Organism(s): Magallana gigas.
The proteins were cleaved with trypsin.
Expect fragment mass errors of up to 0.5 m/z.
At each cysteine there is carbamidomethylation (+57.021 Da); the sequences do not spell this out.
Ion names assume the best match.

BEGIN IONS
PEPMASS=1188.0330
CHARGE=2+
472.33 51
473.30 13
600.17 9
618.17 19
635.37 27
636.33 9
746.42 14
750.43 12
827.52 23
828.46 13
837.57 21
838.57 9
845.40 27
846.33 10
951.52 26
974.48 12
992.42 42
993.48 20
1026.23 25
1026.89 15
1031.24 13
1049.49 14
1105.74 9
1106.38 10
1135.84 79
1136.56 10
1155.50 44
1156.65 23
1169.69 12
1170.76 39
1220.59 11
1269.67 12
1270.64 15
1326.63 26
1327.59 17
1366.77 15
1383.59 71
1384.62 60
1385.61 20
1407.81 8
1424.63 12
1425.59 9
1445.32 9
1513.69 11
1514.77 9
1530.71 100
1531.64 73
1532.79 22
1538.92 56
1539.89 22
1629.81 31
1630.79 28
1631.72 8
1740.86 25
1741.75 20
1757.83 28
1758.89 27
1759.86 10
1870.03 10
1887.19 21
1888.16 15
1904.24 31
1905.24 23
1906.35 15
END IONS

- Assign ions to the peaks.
  y4 472.33; y5 635.37; y6 750.43; y7 837.57; y8 951.52; y10 1155.50; y11 1269.67; y12 1326.63; y13 1383.59; y14 1530.71; y15 1629.81; y16 1757.83; b6 618.17; b7 746.42; b8 845.40; b9 992.42; b10 1049.49; b11 1106.38; b12 1220.59; b14 1424.63; y14-17 1513.69; b8-18 827.52; b9-18 974.48; b14-17 1407.81; y16-17 or b17 1740.86; y4 iso1 473.30; y5 iso1 636.33; y7 iso1 838.57; b8 iso1 846.33; b9 iso1 993.48; y10 iso1 1156.65; y12 iso1 1327.59; y13 iso1 1384.62; b14 iso1 1425.59; y14-17 iso1 1514.77; y14 iso1 1531.64; y15 iso1 1630.79; y16 iso1 1758.89

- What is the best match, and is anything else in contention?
  1. CATDAVQVFGGNGFNSDYPVEK, probability 99%